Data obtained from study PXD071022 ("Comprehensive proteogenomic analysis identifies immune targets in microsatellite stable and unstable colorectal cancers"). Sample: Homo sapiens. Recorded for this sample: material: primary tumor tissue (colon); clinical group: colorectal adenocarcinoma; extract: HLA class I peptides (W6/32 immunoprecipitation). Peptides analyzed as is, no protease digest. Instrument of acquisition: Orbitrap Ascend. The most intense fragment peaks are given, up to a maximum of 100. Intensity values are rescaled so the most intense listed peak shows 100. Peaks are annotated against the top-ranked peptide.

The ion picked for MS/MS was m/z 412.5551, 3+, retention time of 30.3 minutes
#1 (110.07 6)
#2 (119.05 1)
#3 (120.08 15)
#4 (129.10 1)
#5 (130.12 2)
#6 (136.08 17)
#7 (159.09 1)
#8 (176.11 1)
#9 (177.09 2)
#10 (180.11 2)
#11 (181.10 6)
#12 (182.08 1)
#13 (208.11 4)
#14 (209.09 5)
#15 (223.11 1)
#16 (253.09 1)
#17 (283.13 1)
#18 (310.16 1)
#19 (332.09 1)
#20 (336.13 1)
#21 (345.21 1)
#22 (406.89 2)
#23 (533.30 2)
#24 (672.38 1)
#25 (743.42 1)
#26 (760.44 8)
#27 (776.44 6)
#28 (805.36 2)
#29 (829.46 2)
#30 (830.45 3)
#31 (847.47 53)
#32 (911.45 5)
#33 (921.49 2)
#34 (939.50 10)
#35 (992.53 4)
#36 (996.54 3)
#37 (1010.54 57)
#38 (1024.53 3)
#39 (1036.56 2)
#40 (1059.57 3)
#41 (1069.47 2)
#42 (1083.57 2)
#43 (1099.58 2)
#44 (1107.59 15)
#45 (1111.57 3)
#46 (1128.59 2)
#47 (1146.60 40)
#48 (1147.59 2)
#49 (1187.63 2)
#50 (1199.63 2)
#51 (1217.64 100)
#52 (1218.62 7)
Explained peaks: 177.09 -> y2 | 533.30 -> y5 | 345.21 -> y6++ | 760.44 -> y7 | 847.47 -> y8 | 1010.54 -> y9 | 1107.59 -> y10 | 1059.57 -> b9 | 1146.60 -> b10 | 672.38 -> y6-NH3 | 743.42 -> y7-NH3 | 829.46 -> y8-H2O | 830.45 -> y8-NH3 | 992.53 -> y9-H2O | 208.11 -> b2-H2O | 209.09 -> b2-NH3 | 1128.59 -> b10-H2O | 136.08 -> immonium Y
Top hit: QPYSARSRLSA, secure
Formula: C52H86N18O17
Error: +1.3 ppm
Share of listed intensity explained: 52%
Backbone bonds with an ion: 8 of 10
Order not shown by the fragments: S7-L9